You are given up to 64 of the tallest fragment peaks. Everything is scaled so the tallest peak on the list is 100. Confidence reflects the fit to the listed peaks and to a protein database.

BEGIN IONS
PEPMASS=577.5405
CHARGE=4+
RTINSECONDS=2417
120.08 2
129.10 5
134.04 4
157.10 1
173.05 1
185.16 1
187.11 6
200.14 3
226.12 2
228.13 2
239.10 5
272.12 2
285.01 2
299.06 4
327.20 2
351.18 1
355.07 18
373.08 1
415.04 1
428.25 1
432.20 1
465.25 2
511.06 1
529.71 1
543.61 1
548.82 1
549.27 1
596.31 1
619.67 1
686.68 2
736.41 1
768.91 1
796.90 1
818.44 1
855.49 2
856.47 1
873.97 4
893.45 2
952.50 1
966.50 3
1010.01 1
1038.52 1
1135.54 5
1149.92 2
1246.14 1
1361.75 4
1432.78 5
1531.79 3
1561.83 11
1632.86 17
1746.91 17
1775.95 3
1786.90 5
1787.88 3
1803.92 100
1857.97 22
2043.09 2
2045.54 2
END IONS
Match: LVHRYSVLQQHAEANGVDGVD [90%]
Chemical formula: C99H155N31O33; Calculated mass: 2306.1404 Da; Mass error: -3.2 ppm; Share of listed intensity explained: 64%; Cleavages seen: 10 of 20; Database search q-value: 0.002; Protein's organism: Homo sapiens; Precursor neutral mass: 2306.133 Da; Order not shown by the fragments: V2-V7, L8-Q9, Q10-H11, V17-V20
Marked peaks: 134.04 -> y1; 549.27 -> y20^4; 855.49 -> b7; 428.25 -> b7^2; 548.82 -> b9^2; 1361.75 -> b11; 1432.78 -> b12; 1561.83 -> b13; 1632.86 -> b14; 1746.91 -> b15; 873.97 -> b15^2; 1803.92 -> b16; 272.12 -> y3-18; 1786.90 -> b16-17; 893.45 -> b16-18^2; 185.16 -> a2; 129.10 -> GV-28 internal; 157.10 -> GV internal; 173.05 -> DG internal; 187.11 -> SV internal

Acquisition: Sample organism: Homo sapiens. Undigested sample; no protease applied.